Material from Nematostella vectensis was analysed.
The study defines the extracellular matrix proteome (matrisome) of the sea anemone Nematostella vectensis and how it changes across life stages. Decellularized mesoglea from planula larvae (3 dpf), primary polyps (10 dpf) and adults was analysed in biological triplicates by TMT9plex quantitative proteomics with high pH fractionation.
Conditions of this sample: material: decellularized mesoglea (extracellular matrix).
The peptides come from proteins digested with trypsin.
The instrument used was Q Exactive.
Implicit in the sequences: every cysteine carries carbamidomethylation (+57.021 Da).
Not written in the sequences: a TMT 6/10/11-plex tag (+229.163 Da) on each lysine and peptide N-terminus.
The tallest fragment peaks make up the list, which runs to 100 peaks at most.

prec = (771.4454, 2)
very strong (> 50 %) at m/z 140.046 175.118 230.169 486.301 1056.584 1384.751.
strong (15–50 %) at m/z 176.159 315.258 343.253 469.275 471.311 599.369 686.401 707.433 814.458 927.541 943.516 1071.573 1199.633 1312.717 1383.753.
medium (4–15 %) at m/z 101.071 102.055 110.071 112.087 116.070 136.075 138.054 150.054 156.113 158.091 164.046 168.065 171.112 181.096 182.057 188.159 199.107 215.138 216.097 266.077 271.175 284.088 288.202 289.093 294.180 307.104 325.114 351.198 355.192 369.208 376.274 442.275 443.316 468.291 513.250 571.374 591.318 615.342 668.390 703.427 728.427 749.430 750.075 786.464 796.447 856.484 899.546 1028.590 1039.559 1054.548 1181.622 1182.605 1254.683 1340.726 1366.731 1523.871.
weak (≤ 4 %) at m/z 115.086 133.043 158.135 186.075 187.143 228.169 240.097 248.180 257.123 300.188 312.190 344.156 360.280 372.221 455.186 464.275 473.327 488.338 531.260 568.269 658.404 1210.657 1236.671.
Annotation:
175.118 → y1
288.202 → y2
486.301 → y4
615.342 → y5
728.427 → y6
856.484 → y7
943.516 → y8
1071.573 → y9
1199.633 → y10
343.253 → b1
471.311 → b2
599.369 → b3
686.401 → b4
814.458 → b5
927.541 → b6
1056.584 → b7
1254.683 → b9
158.091 → y1-NH3
271.175 → y2-NH3
372.221 → y3-NH3
468.291 → y4-H2O
469.275 → y4-NH3
1054.548 → y9-NH3
1181.622 → y10-H2O
1182.605 → y10-NH3
591.318 → y10-H2O^2
668.390 → b4-H2O
796.447 → b5-H2O
1039.559 → b7-NH3
1236.671 → b9-H2O
315.258 → a1
443.316 → a2
571.374 → a3
658.404 → a4
786.464 → a5
899.546 → a6
1028.590 → a7
171.112 → internal-PT-CO
181.096 → internal-PT-H2O
187.143 → internal-TI-CO
199.107 → internal-PT
215.138 → internal-TI
216.097 → internal-QS
257.123 → internal-QQ
294.180 → internal-PTI-H2O
312.190 → internal-PTI
344.156 → internal-QQS
101.071 → immonium Q
102.055 → immonium E
112.087 → immonium R-NH3
230.169 → cleaved tag
Rank 1: LQQSQLEPTIR, 0.99
PTMs: only the fixed ones | Formula: C64[13C]4H117N18[15N]O21 | Calculated mass: 1540.8776 Da | Error: -0.9 ppm | Organism: Nematostella vectensis | Stretches of unproven order: P8-T9